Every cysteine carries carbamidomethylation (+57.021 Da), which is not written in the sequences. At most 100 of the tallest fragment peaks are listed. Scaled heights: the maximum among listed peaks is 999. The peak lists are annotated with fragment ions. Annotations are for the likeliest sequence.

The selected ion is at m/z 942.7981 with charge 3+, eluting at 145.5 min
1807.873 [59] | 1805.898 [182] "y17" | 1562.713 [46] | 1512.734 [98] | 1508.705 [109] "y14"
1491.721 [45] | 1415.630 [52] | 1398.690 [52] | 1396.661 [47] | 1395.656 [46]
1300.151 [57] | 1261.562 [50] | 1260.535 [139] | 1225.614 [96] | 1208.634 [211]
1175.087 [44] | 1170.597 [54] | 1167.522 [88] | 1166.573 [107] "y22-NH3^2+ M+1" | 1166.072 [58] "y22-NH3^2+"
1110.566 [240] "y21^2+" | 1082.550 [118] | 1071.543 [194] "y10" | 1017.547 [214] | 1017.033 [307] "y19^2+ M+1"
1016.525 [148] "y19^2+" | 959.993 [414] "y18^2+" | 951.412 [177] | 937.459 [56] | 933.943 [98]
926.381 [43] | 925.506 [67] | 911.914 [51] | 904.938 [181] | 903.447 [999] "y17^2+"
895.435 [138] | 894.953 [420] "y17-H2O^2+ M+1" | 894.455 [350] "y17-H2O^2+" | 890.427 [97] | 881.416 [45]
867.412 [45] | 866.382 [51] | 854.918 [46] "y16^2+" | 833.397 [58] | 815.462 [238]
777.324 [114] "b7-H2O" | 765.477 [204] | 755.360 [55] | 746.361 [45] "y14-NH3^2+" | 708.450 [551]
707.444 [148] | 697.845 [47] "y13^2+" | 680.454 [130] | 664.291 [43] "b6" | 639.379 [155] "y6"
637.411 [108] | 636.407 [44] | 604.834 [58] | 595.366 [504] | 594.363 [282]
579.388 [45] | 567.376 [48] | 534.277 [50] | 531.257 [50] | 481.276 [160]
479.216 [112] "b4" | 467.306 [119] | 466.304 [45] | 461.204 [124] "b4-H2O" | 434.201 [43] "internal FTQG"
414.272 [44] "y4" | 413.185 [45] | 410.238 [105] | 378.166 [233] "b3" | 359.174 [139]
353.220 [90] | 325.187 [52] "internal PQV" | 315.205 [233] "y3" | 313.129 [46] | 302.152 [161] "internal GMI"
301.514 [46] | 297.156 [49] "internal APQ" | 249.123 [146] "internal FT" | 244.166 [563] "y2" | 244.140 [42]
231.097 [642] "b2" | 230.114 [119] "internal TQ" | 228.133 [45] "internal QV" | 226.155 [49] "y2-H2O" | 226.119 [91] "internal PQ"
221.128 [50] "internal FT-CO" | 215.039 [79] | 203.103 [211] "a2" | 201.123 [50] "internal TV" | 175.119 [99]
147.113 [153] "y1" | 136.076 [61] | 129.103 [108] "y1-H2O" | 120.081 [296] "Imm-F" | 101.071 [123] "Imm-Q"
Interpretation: TEFTQGMILPTVNGEHMETAPQVAPK
P(correct): 99%
PTMs: none; Cleavages seen: 17 of 25; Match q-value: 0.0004; Protein: Activator of 90 kDa heat shock protein ATPase homolog 1 (AHSA1, E1C123); Position in protein: 157-182; Species: Gallus gallus; Order taken from the database: T1-E2, T11-V12, G14-H16, M17-A20, P21-Q22

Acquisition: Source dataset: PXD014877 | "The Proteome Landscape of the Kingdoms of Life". Proteolytic enzyme: trypsin. Spectra were recorded on Q Exactive using HCD fragmentation.